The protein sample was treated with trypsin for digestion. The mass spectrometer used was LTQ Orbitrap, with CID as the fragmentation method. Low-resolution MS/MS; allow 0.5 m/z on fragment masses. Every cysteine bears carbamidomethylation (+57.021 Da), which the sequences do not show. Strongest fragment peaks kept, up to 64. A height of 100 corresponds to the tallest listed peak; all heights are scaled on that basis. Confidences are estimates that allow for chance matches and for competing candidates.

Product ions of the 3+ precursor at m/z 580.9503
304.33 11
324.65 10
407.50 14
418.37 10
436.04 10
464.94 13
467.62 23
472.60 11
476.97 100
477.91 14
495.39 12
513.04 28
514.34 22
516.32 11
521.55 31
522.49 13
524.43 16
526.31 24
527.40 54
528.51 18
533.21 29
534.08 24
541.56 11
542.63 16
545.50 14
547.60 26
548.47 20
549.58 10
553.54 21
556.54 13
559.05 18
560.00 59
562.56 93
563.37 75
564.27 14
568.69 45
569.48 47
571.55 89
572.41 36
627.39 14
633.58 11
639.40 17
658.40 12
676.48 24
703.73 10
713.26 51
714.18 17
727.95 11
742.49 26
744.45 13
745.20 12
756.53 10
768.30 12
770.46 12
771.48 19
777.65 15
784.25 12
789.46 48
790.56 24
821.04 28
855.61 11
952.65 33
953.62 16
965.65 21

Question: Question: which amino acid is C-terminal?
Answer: R = arginine.

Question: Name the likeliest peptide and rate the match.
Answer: CPAM(ox)TVLPSEIDVHR
Reliability: confident, 99%

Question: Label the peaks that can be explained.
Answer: [(476.97, "y8²⁺"), (526.31, "y4"), (633.58, "y11²⁺"), (639.40, "y5"), (658.40, "b6-H2O"), (676.48, "b6"), (742.49, "y13²⁺"), (784.25, "b14²⁺"), (789.46, "b7"), (790.56, "b7 13C"), (855.61, "y7"), (952.65, "y8"), (953.62, "y8 13C")]

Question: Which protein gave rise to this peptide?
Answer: Plexin-D1 (Plxnd1, Q3UH93), residues 602 to 616.